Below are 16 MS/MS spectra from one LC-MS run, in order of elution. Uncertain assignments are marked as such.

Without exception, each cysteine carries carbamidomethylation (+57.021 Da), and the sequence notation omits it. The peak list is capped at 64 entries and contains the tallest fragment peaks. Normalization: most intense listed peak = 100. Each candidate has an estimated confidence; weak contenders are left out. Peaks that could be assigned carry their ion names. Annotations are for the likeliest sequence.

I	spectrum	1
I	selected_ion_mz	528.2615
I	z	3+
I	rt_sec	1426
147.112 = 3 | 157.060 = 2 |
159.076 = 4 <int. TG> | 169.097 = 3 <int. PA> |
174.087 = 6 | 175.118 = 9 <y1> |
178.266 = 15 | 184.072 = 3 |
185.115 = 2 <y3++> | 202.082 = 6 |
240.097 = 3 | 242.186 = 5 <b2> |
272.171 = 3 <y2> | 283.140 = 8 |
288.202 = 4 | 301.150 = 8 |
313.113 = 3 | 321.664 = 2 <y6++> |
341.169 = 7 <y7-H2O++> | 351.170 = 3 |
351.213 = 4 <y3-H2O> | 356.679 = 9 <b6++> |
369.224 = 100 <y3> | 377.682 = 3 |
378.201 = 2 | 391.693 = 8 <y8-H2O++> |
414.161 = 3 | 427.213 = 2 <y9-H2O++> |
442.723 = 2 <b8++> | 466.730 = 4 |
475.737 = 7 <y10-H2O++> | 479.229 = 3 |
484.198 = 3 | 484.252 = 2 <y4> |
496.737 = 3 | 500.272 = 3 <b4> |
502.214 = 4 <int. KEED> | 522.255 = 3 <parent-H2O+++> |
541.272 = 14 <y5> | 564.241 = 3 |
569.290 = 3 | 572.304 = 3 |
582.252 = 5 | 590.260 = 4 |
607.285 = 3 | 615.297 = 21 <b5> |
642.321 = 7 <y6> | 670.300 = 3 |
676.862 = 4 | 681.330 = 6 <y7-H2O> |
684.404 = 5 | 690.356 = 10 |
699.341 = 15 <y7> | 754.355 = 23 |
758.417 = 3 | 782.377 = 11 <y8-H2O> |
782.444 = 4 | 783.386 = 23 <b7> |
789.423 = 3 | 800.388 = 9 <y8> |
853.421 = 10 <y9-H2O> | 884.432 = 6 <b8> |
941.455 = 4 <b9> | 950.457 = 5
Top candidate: LKEEDPATGTGDPPR, probability 99%
Error: -0.5 ppm
Residues whose order the peaks leave open: L1-K2
Probable second peptide in the scan: NSVFQQGM(ox)K/2 at m/z 527.75, with 147.11 = y1; 202.08 = b2; 301.15 = b3; 351.17 = y3; 479.23 = y4; 607.29 = y5; 754.36 = y6

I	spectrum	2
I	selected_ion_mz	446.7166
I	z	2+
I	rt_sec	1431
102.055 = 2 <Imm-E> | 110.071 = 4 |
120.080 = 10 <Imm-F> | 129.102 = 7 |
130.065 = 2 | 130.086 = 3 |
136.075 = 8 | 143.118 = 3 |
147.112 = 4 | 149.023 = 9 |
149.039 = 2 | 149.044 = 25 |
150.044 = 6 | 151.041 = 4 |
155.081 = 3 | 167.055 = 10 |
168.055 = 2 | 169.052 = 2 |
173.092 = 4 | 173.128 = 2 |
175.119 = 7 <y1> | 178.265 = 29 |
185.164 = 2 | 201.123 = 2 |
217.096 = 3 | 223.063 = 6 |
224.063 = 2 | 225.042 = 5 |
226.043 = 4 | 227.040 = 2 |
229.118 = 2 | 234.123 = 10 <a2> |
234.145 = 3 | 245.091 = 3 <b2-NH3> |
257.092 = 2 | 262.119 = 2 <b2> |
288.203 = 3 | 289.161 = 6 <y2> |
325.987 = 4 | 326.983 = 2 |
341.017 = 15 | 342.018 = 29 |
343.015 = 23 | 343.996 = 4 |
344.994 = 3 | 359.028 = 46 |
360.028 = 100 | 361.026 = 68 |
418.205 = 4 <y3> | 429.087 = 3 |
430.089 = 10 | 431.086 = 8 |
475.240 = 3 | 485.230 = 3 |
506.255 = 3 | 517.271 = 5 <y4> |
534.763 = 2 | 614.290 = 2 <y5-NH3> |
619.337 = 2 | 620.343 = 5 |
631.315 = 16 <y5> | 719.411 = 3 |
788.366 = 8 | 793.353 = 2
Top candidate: NFNVENR, probability 90%
Error: -1.4 ppm
Residues whose order the peaks leave open: N1-F2

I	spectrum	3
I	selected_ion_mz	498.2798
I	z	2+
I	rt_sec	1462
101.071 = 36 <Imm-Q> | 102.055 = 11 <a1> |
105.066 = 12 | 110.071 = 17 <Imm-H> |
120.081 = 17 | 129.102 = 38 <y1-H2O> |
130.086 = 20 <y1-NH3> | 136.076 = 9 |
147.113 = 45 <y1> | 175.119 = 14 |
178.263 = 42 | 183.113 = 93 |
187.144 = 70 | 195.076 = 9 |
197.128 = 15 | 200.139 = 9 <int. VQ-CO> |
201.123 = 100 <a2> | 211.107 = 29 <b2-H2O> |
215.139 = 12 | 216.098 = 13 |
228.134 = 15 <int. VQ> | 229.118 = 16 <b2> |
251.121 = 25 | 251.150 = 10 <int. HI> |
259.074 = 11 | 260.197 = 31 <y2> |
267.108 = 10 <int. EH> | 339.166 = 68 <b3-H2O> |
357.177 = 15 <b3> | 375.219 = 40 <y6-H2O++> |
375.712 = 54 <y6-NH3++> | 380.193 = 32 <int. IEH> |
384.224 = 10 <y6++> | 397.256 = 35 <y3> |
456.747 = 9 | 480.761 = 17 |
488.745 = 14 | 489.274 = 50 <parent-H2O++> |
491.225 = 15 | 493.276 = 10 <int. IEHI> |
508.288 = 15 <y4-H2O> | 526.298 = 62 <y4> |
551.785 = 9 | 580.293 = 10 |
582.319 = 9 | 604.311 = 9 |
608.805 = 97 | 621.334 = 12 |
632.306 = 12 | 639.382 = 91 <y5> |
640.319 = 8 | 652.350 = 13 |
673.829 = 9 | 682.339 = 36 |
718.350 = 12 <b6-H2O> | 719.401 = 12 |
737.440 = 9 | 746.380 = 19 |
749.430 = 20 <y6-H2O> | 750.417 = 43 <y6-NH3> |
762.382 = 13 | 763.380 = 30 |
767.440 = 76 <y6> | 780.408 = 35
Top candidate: EVQIEHIK, probability 99%
Error: +0.3 ppm
Residues whose order the peaks leave open: E1-V2

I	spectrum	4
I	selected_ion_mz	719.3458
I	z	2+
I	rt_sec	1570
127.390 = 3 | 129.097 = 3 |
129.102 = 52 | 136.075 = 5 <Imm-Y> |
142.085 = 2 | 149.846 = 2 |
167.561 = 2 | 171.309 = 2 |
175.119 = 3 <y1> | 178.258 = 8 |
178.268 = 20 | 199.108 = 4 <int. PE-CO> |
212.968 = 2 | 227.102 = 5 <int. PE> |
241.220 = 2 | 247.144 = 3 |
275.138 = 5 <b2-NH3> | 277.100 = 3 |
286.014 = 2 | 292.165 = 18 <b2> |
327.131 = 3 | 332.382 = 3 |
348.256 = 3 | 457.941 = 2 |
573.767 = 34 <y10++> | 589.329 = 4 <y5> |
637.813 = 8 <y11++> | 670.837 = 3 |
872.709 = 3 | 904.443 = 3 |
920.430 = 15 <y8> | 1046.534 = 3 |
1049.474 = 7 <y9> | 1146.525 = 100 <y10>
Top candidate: YKPESDELTAER, probability 99%
Error: -0.9 ppm
Residues whose order the peaks leave open: S5-E7, L8-E11

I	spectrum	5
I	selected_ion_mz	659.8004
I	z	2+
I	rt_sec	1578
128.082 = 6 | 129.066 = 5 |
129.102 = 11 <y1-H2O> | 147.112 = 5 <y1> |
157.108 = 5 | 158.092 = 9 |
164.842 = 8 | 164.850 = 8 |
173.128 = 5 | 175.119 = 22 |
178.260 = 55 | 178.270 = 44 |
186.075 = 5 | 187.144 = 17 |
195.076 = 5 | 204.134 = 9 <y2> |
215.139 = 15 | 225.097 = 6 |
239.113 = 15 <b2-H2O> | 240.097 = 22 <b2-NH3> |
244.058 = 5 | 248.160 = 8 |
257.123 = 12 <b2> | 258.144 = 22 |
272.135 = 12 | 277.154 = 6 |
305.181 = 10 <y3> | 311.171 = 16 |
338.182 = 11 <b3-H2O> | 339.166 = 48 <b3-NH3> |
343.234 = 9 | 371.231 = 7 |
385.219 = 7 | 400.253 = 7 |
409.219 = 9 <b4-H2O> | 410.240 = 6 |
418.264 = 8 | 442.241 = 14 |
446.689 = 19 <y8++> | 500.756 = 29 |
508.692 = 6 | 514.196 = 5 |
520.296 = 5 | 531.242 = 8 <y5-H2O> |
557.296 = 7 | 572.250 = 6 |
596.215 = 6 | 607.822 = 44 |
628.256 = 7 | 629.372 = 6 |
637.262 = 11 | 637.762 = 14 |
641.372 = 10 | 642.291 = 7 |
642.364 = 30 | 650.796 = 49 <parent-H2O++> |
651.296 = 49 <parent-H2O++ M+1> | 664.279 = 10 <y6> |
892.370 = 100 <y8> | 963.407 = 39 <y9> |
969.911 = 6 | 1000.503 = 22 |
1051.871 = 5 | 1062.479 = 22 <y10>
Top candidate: QQVAPMDDETGK, probability 99%
Error: -0.6 ppm
Residues whose order the peaks leave open: P5-M6, D7-E9

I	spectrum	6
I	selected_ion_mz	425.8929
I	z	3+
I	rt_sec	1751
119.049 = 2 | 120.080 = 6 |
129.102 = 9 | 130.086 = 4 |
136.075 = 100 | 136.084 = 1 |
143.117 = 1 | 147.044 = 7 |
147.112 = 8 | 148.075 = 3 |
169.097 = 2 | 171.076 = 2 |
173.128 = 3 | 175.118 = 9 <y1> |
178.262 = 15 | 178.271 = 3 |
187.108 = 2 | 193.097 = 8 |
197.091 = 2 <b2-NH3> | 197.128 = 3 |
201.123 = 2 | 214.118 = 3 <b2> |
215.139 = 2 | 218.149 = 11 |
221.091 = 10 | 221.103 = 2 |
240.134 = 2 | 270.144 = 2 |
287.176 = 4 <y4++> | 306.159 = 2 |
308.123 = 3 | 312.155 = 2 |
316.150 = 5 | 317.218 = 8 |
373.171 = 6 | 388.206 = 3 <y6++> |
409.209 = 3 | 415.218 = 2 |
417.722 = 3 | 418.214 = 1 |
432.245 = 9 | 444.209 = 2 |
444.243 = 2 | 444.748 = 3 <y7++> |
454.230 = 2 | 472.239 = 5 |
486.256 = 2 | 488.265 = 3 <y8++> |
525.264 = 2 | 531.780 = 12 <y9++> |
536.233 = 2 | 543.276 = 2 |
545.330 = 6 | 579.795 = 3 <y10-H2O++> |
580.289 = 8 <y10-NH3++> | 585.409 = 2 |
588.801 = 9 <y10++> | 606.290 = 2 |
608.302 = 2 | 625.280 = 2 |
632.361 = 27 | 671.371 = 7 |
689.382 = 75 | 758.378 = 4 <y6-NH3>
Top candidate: VNSSLSDELRR, probability 90%
Error: -0.8 ppm
Residues whose order the peaks leave open: S6-D7, E8-R10
Probable second peptide in the scan: YGSLDVAK/2 at m/z 426.73, with 147.11 = y1; 218.15 = y2; 221.09 = b2; 308.12 = b3; 317.22 = y3; 432.25 = y4; 536.23 = b5; 545.33 = y5; 632.36 = y6; 689.38 = y7

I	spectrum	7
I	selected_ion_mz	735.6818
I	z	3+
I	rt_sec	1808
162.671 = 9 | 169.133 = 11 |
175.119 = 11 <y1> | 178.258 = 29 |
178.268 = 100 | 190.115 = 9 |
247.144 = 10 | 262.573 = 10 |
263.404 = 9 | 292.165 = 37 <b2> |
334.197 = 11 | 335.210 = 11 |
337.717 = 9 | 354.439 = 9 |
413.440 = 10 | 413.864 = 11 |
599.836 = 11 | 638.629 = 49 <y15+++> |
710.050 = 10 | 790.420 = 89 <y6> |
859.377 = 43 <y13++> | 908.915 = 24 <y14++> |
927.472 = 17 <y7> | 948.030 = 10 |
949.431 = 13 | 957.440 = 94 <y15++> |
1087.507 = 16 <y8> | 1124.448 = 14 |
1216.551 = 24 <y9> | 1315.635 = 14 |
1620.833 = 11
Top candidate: YKPVCNQVECHPYLNQR, probability 99%
Error: -0.9 ppm
Residues whose order the peaks leave open: Y1-K2, C5-V8, P12-Q16

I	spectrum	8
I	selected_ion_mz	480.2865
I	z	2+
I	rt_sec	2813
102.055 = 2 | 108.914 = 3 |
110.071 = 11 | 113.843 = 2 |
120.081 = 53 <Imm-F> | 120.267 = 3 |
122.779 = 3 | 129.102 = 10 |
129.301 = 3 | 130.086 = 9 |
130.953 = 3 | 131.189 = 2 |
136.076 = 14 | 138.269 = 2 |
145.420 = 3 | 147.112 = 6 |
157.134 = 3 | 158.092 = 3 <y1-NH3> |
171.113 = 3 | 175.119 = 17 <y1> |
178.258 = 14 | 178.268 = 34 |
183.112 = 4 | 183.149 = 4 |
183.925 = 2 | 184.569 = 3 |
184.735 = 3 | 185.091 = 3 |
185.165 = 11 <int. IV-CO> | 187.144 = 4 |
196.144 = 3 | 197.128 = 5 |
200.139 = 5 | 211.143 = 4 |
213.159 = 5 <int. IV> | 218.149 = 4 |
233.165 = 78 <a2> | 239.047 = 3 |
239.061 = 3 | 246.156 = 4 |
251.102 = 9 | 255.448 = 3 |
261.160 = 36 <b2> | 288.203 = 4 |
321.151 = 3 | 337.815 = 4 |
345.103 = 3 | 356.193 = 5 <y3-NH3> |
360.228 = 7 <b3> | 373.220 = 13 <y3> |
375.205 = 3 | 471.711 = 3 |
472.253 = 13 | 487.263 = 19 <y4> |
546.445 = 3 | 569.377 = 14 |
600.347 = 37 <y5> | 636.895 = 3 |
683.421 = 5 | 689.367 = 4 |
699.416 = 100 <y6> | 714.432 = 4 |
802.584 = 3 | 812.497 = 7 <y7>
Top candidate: FIVLNPTR, probability 99%
Error: -1.6 ppm
Residues whose order the peaks leave open: P6-T7

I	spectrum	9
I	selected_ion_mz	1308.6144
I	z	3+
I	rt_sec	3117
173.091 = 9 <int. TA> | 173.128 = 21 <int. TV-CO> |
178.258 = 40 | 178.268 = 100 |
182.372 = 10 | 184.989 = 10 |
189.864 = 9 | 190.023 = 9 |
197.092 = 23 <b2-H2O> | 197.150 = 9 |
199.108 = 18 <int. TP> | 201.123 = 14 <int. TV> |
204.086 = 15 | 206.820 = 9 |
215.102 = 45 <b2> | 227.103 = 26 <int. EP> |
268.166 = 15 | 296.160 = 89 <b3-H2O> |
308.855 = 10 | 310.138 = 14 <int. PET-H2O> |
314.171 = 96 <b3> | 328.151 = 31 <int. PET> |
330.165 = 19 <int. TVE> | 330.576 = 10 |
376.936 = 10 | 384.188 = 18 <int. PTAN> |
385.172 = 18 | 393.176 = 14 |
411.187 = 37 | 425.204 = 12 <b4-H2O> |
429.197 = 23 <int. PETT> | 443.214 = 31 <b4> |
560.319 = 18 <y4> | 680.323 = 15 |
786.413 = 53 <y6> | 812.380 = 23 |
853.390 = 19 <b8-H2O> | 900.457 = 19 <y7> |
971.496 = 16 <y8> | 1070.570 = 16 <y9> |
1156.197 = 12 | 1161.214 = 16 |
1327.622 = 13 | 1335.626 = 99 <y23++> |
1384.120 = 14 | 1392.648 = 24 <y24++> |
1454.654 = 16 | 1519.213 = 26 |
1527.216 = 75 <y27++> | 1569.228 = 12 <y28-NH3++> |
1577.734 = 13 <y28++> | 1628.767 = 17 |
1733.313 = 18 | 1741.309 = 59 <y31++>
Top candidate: (ac)-ATVEPETTPTANPPTTEEEKTESNQEVANPEHYIK, probability 90%
Error: -0.5 ppm
Residues whose order the peaks leave open: A1-T2, P5-T7, P9-A11, P13-E26, P30-E31, H32-K35

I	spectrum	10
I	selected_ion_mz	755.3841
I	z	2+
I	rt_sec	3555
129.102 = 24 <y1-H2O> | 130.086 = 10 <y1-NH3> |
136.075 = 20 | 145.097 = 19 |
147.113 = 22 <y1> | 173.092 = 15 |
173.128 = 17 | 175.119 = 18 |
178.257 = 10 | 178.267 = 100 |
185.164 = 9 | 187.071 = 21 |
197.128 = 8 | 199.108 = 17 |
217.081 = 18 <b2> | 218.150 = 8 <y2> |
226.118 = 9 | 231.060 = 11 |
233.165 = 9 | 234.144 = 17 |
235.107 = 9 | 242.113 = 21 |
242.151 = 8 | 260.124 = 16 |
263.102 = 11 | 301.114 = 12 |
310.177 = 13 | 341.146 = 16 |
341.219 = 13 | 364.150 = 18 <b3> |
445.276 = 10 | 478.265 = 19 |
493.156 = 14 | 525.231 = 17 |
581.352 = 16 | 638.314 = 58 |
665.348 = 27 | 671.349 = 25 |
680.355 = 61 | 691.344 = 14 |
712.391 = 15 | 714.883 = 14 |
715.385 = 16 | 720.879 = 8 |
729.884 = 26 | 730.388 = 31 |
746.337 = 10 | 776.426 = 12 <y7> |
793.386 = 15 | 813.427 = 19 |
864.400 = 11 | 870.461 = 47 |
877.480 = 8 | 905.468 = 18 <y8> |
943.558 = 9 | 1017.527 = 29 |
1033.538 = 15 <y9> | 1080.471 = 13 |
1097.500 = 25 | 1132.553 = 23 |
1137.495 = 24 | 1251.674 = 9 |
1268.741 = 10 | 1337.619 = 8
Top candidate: SEFLQESNLIMAK, probability 90%
Error: -0.6 ppm
Residues whose order the peaks leave open: S1-E2, S7-M11

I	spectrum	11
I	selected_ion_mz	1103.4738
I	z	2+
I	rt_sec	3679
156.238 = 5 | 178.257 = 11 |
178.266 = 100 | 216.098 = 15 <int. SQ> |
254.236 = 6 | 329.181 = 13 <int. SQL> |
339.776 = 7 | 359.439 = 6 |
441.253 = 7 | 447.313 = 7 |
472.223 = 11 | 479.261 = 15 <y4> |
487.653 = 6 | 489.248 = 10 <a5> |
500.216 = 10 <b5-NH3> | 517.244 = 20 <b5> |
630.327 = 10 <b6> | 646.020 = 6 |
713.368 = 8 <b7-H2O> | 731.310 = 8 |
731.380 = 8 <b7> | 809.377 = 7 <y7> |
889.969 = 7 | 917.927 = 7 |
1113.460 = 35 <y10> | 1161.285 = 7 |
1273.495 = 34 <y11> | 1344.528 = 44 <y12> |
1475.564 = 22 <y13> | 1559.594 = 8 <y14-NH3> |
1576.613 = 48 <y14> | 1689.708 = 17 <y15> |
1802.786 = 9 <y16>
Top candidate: GMSQLITMACGSCSNENAFK, probability 90%
Error: +0.3 ppm
Residues whose order the peaks leave open: G1-Q4, G11-C13, S14-E16, N17-K20

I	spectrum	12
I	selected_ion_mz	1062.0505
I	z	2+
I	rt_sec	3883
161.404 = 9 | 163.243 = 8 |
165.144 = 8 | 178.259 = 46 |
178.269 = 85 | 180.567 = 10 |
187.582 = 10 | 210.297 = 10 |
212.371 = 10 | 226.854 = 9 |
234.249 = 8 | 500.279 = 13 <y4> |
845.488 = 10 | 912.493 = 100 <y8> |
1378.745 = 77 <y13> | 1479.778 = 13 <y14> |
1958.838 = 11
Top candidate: SVATGPMTPQAAVPPAFPEVR, probability 60%

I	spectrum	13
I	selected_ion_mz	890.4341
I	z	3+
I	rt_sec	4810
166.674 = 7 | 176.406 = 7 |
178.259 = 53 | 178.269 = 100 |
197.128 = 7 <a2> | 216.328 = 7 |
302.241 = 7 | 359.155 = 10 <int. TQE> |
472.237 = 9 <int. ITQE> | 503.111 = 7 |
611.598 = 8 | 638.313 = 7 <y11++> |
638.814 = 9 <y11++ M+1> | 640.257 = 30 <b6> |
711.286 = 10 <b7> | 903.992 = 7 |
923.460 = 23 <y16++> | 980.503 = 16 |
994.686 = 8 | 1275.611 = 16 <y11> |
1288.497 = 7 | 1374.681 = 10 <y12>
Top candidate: (pyro)-QLGDNEAITQEIVGCAHLENYALK, probability 60%

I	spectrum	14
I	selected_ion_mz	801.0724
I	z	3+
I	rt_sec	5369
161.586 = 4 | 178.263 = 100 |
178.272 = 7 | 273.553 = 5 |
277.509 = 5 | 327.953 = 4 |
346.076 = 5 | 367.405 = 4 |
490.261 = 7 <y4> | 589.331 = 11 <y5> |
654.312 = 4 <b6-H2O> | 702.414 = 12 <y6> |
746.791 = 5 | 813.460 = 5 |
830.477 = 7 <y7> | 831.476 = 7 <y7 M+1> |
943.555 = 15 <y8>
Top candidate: ELDLSNNCLGDAGVLQLVESVR, probability 60%

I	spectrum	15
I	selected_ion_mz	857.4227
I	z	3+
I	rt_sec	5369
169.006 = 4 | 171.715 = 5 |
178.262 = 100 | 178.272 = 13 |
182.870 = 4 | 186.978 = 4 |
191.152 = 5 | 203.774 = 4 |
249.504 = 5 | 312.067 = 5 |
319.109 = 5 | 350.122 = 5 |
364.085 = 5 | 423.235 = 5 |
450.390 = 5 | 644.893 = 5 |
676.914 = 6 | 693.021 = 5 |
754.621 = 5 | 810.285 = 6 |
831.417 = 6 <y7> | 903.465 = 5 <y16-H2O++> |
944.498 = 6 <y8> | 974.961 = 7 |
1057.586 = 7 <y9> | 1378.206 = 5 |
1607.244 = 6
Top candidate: RDTMADGPWDSPALILELEDAVR, probability 60%

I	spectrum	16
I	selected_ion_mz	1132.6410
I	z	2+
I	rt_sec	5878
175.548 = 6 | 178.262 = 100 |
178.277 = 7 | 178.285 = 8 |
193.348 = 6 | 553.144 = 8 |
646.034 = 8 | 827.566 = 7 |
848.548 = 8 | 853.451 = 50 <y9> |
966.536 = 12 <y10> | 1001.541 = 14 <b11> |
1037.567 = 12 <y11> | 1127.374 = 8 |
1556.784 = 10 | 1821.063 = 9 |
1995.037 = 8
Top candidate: (pyro)-QALPPAQAGALLLALPPASPSAAR, probability 60%

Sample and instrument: Putamen and entorhinal cortex patches lysed in RIPA; 5 µg protein short SDS-PAGE, in-gel trypsin digestion, peptide extraction; label-free LC-MS/MS on Orbitrap Fusion Lumos. Sample conditions: organism: Papio (baboon). Digested with trypsin. Acquisition details: instrument Orbitrap Fusion Lumos, fragmentation HCD.